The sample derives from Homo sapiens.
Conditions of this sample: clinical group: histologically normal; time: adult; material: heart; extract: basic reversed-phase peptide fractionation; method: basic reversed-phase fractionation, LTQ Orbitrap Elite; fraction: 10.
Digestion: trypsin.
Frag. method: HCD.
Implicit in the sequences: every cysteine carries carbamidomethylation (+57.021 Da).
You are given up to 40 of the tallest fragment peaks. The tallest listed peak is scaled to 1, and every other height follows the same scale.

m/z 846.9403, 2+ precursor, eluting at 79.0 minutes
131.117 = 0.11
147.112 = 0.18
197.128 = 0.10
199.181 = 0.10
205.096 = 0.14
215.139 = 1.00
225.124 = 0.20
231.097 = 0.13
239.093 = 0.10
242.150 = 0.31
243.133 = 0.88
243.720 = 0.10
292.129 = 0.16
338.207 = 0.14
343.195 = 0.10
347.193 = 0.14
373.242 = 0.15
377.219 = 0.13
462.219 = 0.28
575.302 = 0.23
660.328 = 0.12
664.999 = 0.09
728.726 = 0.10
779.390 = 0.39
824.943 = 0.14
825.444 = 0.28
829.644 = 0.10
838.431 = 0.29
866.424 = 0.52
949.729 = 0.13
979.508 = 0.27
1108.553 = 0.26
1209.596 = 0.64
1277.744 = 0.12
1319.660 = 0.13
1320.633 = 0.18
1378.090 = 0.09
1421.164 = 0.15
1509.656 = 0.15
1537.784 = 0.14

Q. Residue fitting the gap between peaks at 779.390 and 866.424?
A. It works out to 87.034, which fits serine (S) (residue mass 87.032).

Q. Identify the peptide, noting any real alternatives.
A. ELLQTELSGFLDAQ(deam)K - confident

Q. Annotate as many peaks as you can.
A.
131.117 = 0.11 unknown
147.112 = 0.18 y1
197.128 = 0.10 unknown
199.181 = 0.10 unknown
205.096 = 0.14 internal-GF
215.139 = 1.00 a2
225.124 = 0.20 b2-H2O
231.097 = 0.13 internal-TE
239.093 = 0.10 unknown
242.150 = 0.31 internal-LQ
243.133 = 0.88 b2
243.720 = 0.10 unknown
292.129 = 0.16 internal-SGF
338.207 = 0.14 b3-H2O
343.195 = 0.10 internal-LQT
347.193 = 0.14 y3
373.242 = 0.15 unknown
377.219 = 0.13 unknown
462.219 = 0.28 y4
575.302 = 0.23 y5
660.328 = 0.12 y12-H2O^2
664.999 = 0.09 unknown
728.726 = 0.10 unknown
779.390 = 0.39 y7
824.943 = 0.14 unknown
825.444 = 0.28 unknown
829.644 = 0.10 unknown
838.431 = 0.29 precursor-NH3^2
866.424 = 0.52 y8
949.729 = 0.13 unknown
979.508 = 0.27 y9
1108.553 = 0.26 y10
1209.596 = 0.64 y11
1277.744 = 0.12 unknown
1319.660 = 0.13 unknown
1320.633 = 0.18 y12-NH3
1378.090 = 0.09 unknown
1421.164 = 0.15 unknown
1509.656 = 0.15 unknown
1537.784 = 0.14 unknown

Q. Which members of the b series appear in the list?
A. b2.